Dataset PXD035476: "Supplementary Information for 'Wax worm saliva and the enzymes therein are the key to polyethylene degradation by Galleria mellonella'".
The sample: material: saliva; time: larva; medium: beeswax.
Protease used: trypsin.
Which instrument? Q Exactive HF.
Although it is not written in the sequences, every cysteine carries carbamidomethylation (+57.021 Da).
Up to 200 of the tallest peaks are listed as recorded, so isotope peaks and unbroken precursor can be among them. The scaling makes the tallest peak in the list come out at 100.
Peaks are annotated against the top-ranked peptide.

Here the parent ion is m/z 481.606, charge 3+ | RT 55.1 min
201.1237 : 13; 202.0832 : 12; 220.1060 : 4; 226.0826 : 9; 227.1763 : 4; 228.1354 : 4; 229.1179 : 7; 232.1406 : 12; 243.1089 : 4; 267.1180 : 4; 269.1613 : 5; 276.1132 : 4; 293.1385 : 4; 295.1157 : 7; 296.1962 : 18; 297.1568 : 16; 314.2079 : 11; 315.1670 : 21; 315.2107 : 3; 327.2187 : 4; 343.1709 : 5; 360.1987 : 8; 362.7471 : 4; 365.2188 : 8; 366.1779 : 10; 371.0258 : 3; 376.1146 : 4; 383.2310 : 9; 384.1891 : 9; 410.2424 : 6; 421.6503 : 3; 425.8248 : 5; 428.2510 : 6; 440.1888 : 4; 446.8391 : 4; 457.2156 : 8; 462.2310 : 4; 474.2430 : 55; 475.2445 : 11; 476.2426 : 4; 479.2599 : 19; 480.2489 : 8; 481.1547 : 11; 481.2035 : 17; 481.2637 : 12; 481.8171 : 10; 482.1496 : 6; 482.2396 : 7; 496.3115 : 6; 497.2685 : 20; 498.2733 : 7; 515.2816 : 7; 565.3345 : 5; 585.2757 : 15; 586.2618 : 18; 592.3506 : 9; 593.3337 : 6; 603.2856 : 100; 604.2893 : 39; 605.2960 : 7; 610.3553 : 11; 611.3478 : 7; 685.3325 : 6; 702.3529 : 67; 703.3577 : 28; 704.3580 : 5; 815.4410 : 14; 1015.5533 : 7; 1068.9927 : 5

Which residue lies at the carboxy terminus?
Arginine, written R.

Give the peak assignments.
ion	m/z
y2	232.1406
y3	360.1987
y4	474.2430
y5	603.2856
y6	702.3529
y7	815.4410
y9	1015.5533
b2	202.0832
b3	315.1670
b4	428.2510
b5	515.2816
y3-NH3	343.1709
y4-NH3	457.2156
y5-H2O	585.2757
y5-NH3	586.2618
y5-H2O^2	293.1385
y6-NH3	685.3325
b3-H2O	297.1568
b4-H2O	410.2424
b5-H2O	497.2685
b6-H2O	610.3553
int. SI	201.1237
int. IL	227.1763
int. VE	229.1179
int. NQ	243.1089
int. SIL-H2O	296.1962
int. SIL	314.2079
int. SIL isotope	315.2107
y4 isotope	475.2445
b5-H2O isotope	498.2733
y5 isotope	604.2893
y5 2nd isotope	605.2960
y6 isotope	703.3577
y6 2nd isotope	704.3580

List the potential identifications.
NSILSLLVENQGR, 99%